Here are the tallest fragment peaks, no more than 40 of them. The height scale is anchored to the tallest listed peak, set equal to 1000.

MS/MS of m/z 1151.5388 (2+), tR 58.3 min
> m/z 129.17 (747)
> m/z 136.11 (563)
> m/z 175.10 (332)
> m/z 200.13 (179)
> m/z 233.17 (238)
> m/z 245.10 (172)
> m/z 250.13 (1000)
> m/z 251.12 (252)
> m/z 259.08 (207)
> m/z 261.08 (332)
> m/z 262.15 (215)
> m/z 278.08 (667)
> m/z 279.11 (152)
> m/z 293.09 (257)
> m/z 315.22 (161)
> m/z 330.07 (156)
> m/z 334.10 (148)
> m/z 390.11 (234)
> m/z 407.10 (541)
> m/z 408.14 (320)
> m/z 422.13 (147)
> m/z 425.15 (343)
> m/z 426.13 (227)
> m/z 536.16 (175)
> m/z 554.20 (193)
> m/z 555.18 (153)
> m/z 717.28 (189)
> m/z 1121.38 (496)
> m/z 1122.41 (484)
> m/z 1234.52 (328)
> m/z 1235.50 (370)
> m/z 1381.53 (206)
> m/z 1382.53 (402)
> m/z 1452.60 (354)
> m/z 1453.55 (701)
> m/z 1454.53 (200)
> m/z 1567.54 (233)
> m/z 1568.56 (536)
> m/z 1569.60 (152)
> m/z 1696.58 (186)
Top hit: NYQ(deam)EAKDAFLGSFLYEYSR, strong
PTMs: deamidation on Q3 | Calculated monoisotopic mass: 2301.0590 Da | Mass error: +1.8 ppm | Protein: Albumin (ALB, P02769) | Organism: Bos taurus | Neutral mass: 2301.063 Da | Order taken from the database: N1-Y2, A5-D7, G11-Y15, Y17-S18
Explained peaks: 136.11 -> imm(Y); 175.10 -> y1; 245.10 -> y2-NH3; 250.13 -> a2; 261.08 -> b2-NH3; 278.08 -> b2; 390.11 -> b3-NH3; 407.10 -> b3; 425.15 -> y3; 536.16 -> b4; 554.20 -> y4; 717.28 -> y5 or b6-H2O; 1121.38 -> y9; 1234.52 -> y10; 1381.53 -> y11; 1452.60 -> y12; 1567.54 -> y13 or b14-H2O

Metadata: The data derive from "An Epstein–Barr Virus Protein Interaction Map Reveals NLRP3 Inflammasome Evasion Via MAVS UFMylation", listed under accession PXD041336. Sample source (organism): Homo sapiens. Experimental condition: strain: P3HR-1 ZHT/RHT (Burkitt lymphoma B cell line, type II EBV); material: cells; genotype: doxycycline-inducible HA-tagged EBV ORF; treatment: lytic induction (4-hydroxytamoxifen 400 nM and sodium butyrate 500 µM) plus doxycycline 5 µg/ml bait induction; time: 24 h lytic induction, 15 h doxycycline; medium: RPMI-1640 with 10% FBS; extract: anti-HA affinity purification, HA peptide elution. The proteins underwent trypsin digestion. Spectra were acquired by HCD fragmentation; the instrument was Orbitrap Fusion Lumos. Fragment m/z values are accurate only to about 0.5.